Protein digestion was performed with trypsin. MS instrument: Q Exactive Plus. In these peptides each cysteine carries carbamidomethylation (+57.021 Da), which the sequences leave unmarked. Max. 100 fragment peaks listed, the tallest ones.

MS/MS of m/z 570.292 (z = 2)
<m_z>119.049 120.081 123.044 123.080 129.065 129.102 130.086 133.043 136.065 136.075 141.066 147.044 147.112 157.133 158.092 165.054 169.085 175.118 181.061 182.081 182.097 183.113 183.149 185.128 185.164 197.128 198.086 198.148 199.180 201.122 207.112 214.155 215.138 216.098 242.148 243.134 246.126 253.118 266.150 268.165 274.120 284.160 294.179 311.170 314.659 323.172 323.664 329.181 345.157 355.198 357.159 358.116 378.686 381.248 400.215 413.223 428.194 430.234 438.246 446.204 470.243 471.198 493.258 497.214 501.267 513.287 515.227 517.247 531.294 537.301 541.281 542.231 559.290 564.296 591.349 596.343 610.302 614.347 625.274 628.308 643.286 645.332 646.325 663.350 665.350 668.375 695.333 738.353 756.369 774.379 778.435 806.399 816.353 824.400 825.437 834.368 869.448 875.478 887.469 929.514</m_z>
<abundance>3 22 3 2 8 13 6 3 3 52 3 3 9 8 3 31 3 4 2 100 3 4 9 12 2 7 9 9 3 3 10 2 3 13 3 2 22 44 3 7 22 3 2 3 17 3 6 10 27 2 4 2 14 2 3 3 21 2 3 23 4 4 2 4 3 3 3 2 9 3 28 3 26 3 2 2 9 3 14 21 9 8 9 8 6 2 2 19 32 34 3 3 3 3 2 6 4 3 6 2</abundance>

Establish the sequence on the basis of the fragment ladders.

Given a precursor m/z of 570.292 and a charge of 2+, the neutral mass equals 1138.569 Da.

Reading from the N-terminal end, the b series starts at a proton (1.007):
b2 274.120: +273.113 = perhaps C(+57.02) + L/I, or S + W (order unknown)
b3 345.157: +71.037 = A
b4 446.204: +101.047 = T
b5 559.290: +113.086 = L/I
b6 646.325: +87.035 = S
b7 774.379: +128.054 = Q
b8 887.469: +113.090 = L/I
From the final b ion to the whole peptide (MH+ minus water): 234.10 = perhaps A + Y, or F + S, or H + P (order unknown)

From these steps alone: [gap 273.113]ATLSQL[gap 234.10]. L = Leu or Ile.

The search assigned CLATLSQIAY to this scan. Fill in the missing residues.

273.113: C(+57.02)L, 273.115 by calculation
234.10: AY, 234.100 by calculation
Calculated mass 1138.569 Da; observed 1138.569 Da.

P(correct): 0.99
Peak labels: 133.043 is a1, 136.075 is imm Y, 157.133 is int. LA-CO, 182.081 is y1, 183.113 is int. LS-H2O, 185.128 is int. LA, 197.128 is int. TL-H2O, 198.086 is int. SQ-H2O, 201.122 is int. LS, 214.155 is int. QI-CO, 215.138 is int. TL, 216.098 is int. SQ, 242.148 is int. QI, 246.126 is a2, 253.118 is y2, 274.120 is b2, 311.170 is int. LSQ-H2O, 329.181 is int. LSQ, 345.157 is b3, 400.215 is int. SQIA, 428.194 is b4-H2O, 446.204 is b4, 531.294 is a5, 541.281 is b5-H2O, 559.290 is b5, 628.308 is b6-H2O, 646.325 is b6, 756.369 is b7-H2O, 774.379 is b7, 869.448 is b8-H2O, 887.469 is b8